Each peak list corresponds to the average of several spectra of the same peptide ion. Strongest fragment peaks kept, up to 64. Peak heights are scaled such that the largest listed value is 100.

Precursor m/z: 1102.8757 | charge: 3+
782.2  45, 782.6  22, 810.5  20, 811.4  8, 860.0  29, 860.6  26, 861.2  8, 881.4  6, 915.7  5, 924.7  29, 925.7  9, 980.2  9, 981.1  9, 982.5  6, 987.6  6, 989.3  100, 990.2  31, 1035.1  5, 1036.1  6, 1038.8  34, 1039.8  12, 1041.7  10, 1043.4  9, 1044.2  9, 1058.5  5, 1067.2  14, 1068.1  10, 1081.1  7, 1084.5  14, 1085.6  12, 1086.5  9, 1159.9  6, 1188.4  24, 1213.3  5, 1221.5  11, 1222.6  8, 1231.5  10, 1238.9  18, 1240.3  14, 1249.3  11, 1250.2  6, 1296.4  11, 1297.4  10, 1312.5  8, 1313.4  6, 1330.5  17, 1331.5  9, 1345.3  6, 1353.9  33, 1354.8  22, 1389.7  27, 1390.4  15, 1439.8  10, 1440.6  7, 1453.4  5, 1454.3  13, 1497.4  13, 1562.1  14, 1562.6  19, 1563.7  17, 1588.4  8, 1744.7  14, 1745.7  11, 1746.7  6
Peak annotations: y7 = 810.5, y8 = 881.4, y9 = 982.5, y12 = 1221.5, y15 = 1562.6, y15(2+) = 782.2, y16(2+) = 860.0, y17(2+) = 924.7, y19(2+) = 1038.8, y22(2+) = 1188.4, y23(2+) = 1238.9, y24(2+) = 1296.4, y27(2+) = 1439.8, y28(2+) = 1497.4, y29(2+) = 1562.1, y29(3+) = 1041.7, b10 = 989.3, b12 = 1231.5, b13 = 1330.5, b16 = 1744.7, b19(2+) = 1043.4, b24(2+) = 1249.3, b13-H2O = 1312.5, y25(2+) or b26(2+) = 1353.9, y7 13C = 811.4, b10 13C = 990.2, y12 13C = 1222.6, b13-H2O 13C = 1313.4, b13 13C = 1331.5, y15 13C = 1563.7, b16 13C = 1745.7
Ranking: {"ALEDTADDTGELVEERPPFPAATAPLAQPER": "99%"}
Modifications: none
Chemical formula: C143H224N38O52
Explained intensity: 63%
Protein: Splicing regulator ARVCF (Arvcf, B4F7F3)
Order not fixed by the main ion series: A1-L2, T5-D7, E11-L12, P17-F19, P20-A22, P25-R31

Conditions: The origin of the sample is Rattus norvegicus. Fragmented by CID. Fragment tolerance: 0.5 m/z.